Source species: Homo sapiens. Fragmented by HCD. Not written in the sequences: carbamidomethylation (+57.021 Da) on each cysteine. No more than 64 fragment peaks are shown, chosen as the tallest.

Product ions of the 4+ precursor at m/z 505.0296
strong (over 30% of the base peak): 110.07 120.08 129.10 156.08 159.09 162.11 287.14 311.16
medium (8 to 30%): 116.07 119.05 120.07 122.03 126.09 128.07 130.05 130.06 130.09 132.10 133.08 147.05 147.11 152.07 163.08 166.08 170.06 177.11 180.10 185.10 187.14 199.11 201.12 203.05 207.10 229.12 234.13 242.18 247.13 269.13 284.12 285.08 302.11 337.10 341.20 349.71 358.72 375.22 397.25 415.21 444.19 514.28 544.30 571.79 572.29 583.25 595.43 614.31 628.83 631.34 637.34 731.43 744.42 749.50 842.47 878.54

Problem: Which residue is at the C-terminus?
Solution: Leucine or isoleucine (L/I)

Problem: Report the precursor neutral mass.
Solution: 2016.089 Da, which is the difference m/z − 1.00728 multiplied by 4.

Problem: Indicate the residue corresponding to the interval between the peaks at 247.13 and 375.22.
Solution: That is a gap of 128.09, so it matches lysine (K) (residue mass 128.09).

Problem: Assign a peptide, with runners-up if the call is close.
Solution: KKSADTLWDIQKDLKDL
Confidence: 0.99
Also possible: none

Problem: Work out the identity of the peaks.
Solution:
mz,ion
132.10,y(1)
247.13,y(2)
375.22,y(3)
731.43,y(6)
544.30,y(9)++
637.34,y(10)++
129.10,b(2)++
631.34,b(6)
744.42,b(7)
229.12,y(2)-H2O
628.83,y(10)-NH3++
397.25,b(4)-H2O
614.31,b(6)-NH3
159.09,Imm-W